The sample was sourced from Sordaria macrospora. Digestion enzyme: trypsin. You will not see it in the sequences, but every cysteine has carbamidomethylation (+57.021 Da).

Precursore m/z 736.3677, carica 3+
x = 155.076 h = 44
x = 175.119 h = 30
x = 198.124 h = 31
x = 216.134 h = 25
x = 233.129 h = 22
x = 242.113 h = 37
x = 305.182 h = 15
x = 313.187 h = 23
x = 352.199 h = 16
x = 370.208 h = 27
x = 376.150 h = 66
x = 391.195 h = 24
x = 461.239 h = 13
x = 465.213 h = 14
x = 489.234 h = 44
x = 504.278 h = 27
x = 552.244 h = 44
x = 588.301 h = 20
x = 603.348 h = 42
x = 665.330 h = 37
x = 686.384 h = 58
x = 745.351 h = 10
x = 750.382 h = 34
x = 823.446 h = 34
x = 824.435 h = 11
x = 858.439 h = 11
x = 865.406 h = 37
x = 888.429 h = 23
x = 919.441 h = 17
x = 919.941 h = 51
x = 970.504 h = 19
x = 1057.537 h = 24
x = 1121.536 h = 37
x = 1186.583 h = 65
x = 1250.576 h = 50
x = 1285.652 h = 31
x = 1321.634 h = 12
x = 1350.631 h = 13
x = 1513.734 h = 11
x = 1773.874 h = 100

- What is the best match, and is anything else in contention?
  GPSKPYDLVESFHM[+15.9949]VISER
Confidence: firm, 99%
Other contenders: none in contention

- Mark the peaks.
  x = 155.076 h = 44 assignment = ?
x = 175.119 h = 30 assignment = y1
x = 198.124 h = 31 assignment = ?
x = 216.134 h = 25 assignment = ?
x = 233.129 h = 22 assignment = ?
x = 242.113 h = 37 assignment = b3
x = 305.182 h = 15 assignment = ?
x = 313.187 h = 23 assignment = int. PSK
x = 352.199 h = 16 assignment = b4-H2O
x = 370.208 h = 27 assignment = b4
x = 376.150 h = 66 assignment = int. PYD
x = 391.195 h = 24 assignment = y3
x = 461.239 h = 13 assignment = ?
x = 465.213 h = 14 assignment = ?
x = 489.234 h = 44 assignment = int. PYDL
x = 504.278 h = 27 assignment = y4
x = 552.244 h = 44 assignment = ?
x = 588.301 h = 20 assignment = int. PYDLV
x = 603.348 h = 42 assignment = y5
x = 665.330 h = 37 assignment = ?
x = 686.384 h = 58 assignment = y6-CH4SO
x = 745.351 h = 10 assignment = b7
x = 750.382 h = 34 assignment = y6
x = 823.446 h = 34 assignment = y7-CH4SO
x = 824.435 h = 11 assignment = ?
x = 858.439 h = 11 assignment = b8
x = 865.406 h = 37 assignment = ?
x = 888.429 h = 23 assignment = ?
x = 919.441 h = 17 assignment = y15^2
x = 919.941 h = 51 assignment = ?
x = 970.504 h = 19 assignment = y8-CH4SO
x = 1057.537 h = 24 assignment = y9-CH4SO
x = 1121.536 h = 37 assignment = y9
x = 1186.583 h = 65 assignment = y10-CH4SO
x = 1250.576 h = 50 assignment = y10
x = 1285.652 h = 31 assignment = y11-CH4SO
x = 1321.634 h = 12 assignment = ?
x = 1350.631 h = 13 assignment = ?
x = 1513.734 h = 11 assignment = ?
x = 1773.874 h = 100 assignment = y15-CH4SO
Likely also present: GGTGSIVEYYGEGAEALSCTGK/3 at m/z 736.00, with y3 305.182, y4 465.213, y5 552.244, y6 665.330, y8 865.406